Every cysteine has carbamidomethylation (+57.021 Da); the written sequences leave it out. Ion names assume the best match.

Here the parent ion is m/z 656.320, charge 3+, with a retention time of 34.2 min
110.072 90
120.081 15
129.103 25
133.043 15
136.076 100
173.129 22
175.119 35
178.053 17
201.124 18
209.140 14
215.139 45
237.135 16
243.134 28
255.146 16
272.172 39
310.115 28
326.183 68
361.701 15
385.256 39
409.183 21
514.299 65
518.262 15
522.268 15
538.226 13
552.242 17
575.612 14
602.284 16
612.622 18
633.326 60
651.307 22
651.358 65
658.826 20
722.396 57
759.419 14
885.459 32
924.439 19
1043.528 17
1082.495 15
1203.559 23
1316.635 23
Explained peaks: 175.119 y1 +R, 272.172 y2 +P, 385.256 y3 +L, 514.299 y4 +E, 651.358 y5 +H, 326.183 y5(2+), 722.396 y6 +A, 361.701 y6(2+), 885.459 y7 +Y, 1043.528 y9 +SA, 522.268 y9(2+), 1203.559 y10 +C, 602.284 y10(2+), 1316.635 y11 +I, 658.826 y11(2+), 575.612 y15(3+), 243.134 b2 +IE, 552.242 b5 +GDH, 651.307 b6 +V, 1082.495 b10, 255.146 y2-NH3, 215.139 a2, 209.140 internal-HV-CO, 237.135 internal-HV, 310.115 internal-GDH, 409.183 internal-GDHV, 110.072 Imm-H, 133.043 Imm-C(cam), 136.076 Imm-Y
Match: IEGDHVICSAYAHELPR [high]
Mods: only the fixed ones; Elemental formula: C85H131N25O27S; Bonds covered: 12 of 16; Order not shown by the fragments: I1-E2, G3-H5, S9-A10

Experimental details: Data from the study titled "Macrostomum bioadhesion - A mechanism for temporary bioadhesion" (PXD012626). Taxon: Macrostomum lignano. Conditions of this sample: strain: DV1; material: tail tissue; extract: deglycosylated. Digestion: trypsin. Fragmentation: HCD; instrument: Q Exactive.